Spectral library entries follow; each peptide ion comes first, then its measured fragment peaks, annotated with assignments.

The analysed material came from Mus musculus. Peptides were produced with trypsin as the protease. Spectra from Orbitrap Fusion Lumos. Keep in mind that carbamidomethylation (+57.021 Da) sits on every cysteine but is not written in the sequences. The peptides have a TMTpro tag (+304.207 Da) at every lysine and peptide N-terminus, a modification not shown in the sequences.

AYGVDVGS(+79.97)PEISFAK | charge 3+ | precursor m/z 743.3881
110.071=5%, 120.081=10% F immonium, 123.080=3%, 136.075=4% Y immonium, 139.086=2%
141.102=2%, 149.045=23%, 150.044=3%, 151.041=5%, 152.056=3%
155.081=3%, 167.055=25%, 167.081=5%, 168.054=2%, 169.052=4%
169.097=2%, 175.119=4%, 181.580=7%, 187.108=2%, 196.108=9%
199.107=5%, 201.123=4%, 207.112=2%, 221.084=10%, 223.081=2%
224.103=10%, 225.043=13%, 226.042=3%, 226.118=2%, 227.022=2%
227.039=3%, 227.102=11%, 228.134=2%, 229.118=2%, 230.170=11%
232.177=2%, 239.095=12%, 240.134=2%, 241.081=3%, 241.091=3%
244.092=2%, 281.048=29%, 285.007=11%, 296.124=4%, 299.061=100%
301.059=32%, 305.214=8% intact tag, 341.017=8%, 344.975=21%, 346.974=10%
353.145=7%, 355.067=15%, 359.027=56%, 361.025=27%, 376.251=9% b1
388.287=4%, 415.035=14%, 417.034=11%, 418.298=4%, 438.235=3%
451.319=33% y1, 452.213=2%, 452.282=2%, 466.229=2%, 508.341=2%
521.353=2%, 522.356=22% y2, 523.319=2%, 538.351=2%, 539.313=6% b2
543.801=2%, 580.363=2%, 596.336=10% b3, 607.409=2%, 622.316=2%
631.322=8%, 636.404=3%, 667.409=2% a4, 669.424=17% y3, 695.404=7% b4
725.368=2%, 726.351=4%, 738.447=2% y4-H2O, 755.452=2%, 756.457=31% y4
764.460=3%, 809.426=2%, 810.430=51% b5, 869.541=5% y5, 879.489=3%
880.490=4%, 881.506=2% a6, 909.498=29% b6, 965.505=2%, 966.520=4% b7
998.579=2% y6, 1017.530=2%, 1035.541=16% b8-H3PO4, 1104.601=7%, 1132.594=8% b9-H3PO4
Match confidence: very high